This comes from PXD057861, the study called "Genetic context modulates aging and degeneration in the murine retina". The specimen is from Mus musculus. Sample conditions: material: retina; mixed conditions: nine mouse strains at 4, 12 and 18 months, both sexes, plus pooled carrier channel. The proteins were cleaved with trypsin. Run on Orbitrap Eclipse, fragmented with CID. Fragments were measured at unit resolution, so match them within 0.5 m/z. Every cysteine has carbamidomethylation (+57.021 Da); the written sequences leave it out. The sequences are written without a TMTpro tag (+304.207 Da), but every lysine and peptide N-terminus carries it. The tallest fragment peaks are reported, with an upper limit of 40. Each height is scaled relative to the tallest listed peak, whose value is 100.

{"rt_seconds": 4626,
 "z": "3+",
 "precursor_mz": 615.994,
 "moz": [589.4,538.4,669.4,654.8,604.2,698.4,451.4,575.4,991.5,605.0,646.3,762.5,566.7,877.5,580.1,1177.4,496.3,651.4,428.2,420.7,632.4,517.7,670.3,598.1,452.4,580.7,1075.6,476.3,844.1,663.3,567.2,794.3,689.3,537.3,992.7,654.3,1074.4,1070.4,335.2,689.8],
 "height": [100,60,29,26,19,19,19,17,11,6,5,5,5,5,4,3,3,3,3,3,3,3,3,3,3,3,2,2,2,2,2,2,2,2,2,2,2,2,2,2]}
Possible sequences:
* TEQVDNWMSK, probability 0.99
PTMs: only the fixed ones | Calculated mass: 1844.9588 Da | Explained intensity: 75% | Bond coverage: 7 of 9 | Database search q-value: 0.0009 | Observed mass: 1844.960 Da | Peptide ends: one end was not made by the enzyme | Residues whose order the peaks leave open: T1-Q3
Interpreted peaks: 589.4 b7^2; 538.4 y2; 669.4 y3; 654.8 b8^2; 698.4 b9^2; 451.4 y1; 991.5 b6; 762.5 b4; 877.5 b5; 496.3 b6^2; 651.4 y3-H2O; 670.3 y3 iso1; 452.4 y1 iso1; 476.3 y5-H2O^2; 663.3 b3; 992.7 b6 iso1; 335.2 y3^2